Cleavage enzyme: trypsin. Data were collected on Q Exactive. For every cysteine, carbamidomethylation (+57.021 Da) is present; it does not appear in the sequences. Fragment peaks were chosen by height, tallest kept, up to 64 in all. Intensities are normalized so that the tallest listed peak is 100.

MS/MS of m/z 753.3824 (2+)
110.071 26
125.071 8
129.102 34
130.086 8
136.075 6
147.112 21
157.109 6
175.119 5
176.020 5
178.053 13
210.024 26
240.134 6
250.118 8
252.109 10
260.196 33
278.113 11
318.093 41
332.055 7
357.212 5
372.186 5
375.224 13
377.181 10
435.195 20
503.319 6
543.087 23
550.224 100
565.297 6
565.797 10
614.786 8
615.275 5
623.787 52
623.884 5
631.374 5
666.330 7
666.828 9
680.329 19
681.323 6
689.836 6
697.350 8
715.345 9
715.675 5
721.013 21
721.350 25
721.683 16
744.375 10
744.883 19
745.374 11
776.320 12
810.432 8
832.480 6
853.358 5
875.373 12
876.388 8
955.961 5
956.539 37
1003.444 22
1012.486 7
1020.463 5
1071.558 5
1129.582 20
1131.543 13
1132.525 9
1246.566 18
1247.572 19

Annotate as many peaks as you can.
b4 at 550.224; b10++ at 623.787; y8 at 956.539; y1-H2O at 129.102; y2 at 260.196; b8 at 1003.444; y1 at 147.112; b3 at 435.195; b10 iso1 at 1247.572; b11++ at 680.329; b10 at 1246.566; b9 at 1131.543; y3 at 375.224; b6 at 776.320; precursor-H2O++ at 744.375; y11-H2O++ iso1 at 666.828; internal PEVQKD at 697.350; b10-H2O++ at 614.786; y1-NH3 at 130.086; y11-H2O++ at 666.330; immonium Y at 136.075; y4 at 503.319; b10-NH3++ at 615.275; y5 at 631.374; y3-H2O at 357.212; y9 at 1071.558; internal QKD at 372.186

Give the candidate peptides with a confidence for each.
* RYDDPEVQKDIK (confidence 99%)

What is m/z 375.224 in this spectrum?
m/z: 375.224 | Ion: y3 | Description: the last 3 residues (DIK), charge 1+

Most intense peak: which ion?
m/z 550.224 is b4: the first 4 residues (RYDD), charge 1+.

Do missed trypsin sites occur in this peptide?
The chain stayed uncut after R1 and K9, which makes 2.

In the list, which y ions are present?
y1, y2, y3, y4, y5, y8 and y9.